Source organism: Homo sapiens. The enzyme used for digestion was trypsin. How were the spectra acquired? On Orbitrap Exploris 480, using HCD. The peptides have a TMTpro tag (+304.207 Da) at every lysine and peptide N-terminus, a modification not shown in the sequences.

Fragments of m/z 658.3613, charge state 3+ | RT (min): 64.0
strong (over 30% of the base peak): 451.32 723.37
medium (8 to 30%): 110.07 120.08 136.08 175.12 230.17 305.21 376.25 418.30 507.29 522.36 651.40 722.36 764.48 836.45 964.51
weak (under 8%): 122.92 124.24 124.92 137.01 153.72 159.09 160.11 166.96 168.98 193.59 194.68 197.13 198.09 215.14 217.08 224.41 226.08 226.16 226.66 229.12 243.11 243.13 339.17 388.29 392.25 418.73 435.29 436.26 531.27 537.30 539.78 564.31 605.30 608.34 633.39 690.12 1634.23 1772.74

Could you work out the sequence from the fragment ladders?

Neutral precursor mass: 1972.062 Da, from m/z 658.3613 at charge 3+.

y ions read from the C-terminal end; the starting point is water plus a proton (19.018):
y1 451.32: +432.30 = K(+304.21)
y2 522.36: +71.04 = A
y3 651.40: +129.04 = E
y4 764.48: +113.08 = L/I
From the last y ion up to MH+: 1208.59 = an unread stretch

Here is the b series, read from the N-terminus and starting from a proton (1.007):
b1 376.25: +375.24 = A with the terminal +304.21
b2 507.29: +131.04 = M
b3 608.34: +101.05 = T
b4 723.37: +115.03 = D
b5 836.45: +113.08 = L/I
b6 964.51: +128.06 = Q

Across the two ladders, b 964.51 to the complement of y 764.48: 245.09 = possibly M + N (order not shown)

Partial sequence: AMTDLQ[245.09 Da]LEAK. Mass does not tell L from I, so L stands for either.

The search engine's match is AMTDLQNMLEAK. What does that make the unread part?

245.09: NM, 245.083 by calculation
The peptide's calculated mass is 1972.062 Da.

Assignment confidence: near certain
Marked peaks: 215.14 internal LE-CO; 217.08 internal TD; 226.16 y1(2+); 229.12 internal DL; 243.11 internal QN; 243.13 internal LE; 305.21 tag ion; 376.25 b1; 451.32 y1; 507.29 b2; 522.36 y2; 608.34 b3; 633.39 y3-H2O; 651.40 y3; 723.37 b4; 764.48 y4; 836.45 b5; 964.51 b6